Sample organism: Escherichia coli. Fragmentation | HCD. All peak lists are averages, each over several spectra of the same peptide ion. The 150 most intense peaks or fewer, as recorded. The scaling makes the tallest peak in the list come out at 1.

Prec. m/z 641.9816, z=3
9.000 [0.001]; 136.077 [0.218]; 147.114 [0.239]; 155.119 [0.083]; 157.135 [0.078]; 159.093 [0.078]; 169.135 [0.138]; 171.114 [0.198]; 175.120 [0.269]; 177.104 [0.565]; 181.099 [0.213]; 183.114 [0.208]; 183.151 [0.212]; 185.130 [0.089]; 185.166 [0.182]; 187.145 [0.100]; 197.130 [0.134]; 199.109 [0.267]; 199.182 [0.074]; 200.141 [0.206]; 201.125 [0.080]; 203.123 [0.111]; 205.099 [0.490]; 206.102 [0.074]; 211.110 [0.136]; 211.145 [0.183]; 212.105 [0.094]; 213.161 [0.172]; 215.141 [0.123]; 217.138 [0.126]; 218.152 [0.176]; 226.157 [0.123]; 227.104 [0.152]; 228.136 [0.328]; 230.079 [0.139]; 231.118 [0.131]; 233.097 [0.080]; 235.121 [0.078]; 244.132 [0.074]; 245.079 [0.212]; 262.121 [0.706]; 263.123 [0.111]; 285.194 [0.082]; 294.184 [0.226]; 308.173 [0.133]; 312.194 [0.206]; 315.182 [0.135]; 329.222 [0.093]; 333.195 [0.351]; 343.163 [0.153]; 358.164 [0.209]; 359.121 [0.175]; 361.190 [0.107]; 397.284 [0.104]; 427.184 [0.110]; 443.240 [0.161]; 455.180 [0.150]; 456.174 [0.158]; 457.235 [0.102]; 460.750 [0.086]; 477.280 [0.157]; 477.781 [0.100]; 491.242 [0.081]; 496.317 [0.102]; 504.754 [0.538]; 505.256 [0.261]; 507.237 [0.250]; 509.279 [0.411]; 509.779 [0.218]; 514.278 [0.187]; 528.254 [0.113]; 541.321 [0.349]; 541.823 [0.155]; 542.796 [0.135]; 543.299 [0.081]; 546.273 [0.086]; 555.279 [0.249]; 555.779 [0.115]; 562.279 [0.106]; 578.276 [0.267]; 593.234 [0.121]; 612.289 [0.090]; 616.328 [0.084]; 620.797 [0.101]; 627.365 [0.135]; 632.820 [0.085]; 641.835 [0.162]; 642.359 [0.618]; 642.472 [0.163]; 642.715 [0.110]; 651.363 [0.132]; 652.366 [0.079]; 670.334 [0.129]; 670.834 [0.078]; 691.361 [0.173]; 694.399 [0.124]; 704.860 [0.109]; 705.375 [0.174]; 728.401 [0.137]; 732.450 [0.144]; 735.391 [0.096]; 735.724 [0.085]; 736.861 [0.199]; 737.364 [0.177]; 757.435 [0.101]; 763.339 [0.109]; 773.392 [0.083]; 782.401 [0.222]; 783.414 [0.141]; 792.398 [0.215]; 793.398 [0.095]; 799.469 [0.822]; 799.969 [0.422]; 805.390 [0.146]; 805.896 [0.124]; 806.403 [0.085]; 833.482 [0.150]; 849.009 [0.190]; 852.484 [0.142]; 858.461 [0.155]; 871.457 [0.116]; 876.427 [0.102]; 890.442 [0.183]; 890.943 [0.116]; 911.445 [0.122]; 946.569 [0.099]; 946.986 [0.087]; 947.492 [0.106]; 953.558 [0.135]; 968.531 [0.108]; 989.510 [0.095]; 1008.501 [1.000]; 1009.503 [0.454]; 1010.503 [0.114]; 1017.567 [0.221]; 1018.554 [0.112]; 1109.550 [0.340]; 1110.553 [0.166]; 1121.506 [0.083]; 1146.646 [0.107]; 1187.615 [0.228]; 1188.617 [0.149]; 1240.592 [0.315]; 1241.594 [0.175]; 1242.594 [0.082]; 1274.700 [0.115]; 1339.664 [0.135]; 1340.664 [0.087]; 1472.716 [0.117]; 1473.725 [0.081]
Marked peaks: 175.120 = y1+, 651.363 = y5+, 782.401 = y6+, 911.445 = y7+, 1008.501 = y8+, 504.754 = y8++, 1109.550 = y9+, 555.279 = y9++, 1240.592 = y10+, 620.797 = y10++, 1339.664 = y11+, 670.334 = y11++, 228.136 = b2+, 343.163 = b3+, 546.273 = y9-H2O++, 612.289 = y10-NH3++, 211.110 = b2-NH3+, 455.180 = b4-NH3+, 200.141 = a2+, 358.164 = int(DEI), 359.121 = int(NDE), 457.235 = int(DEIV), 505.256 = y8++ isotope, 555.779 = y9++ isotope, 652.366 = y5+ isotope, 670.834 = y11++ isotope, 783.414 = y6+ isotope, 1009.503 = y8+ isotope, 1010.503 = y8+ 2nd isotope, 1110.553 = y9+ isotope, 1241.594 = y10+ isotope, 1242.594 = y10+ 2nd isotope, 1340.664 = y11+ isotope
Plausible peptides:
1. LNDEIVMTPEMNFSKR: 0.99
Mods: none
Elemental formula: C82H134N22O27S2
Bonds covered: 10 of 15
From protein: Regulatory protein SdiA (sdiA, P07026)
Location: 168-183
Organism: Escherichia coli
Stretches of unproven order: L1-N2, E4-I5, N12-K15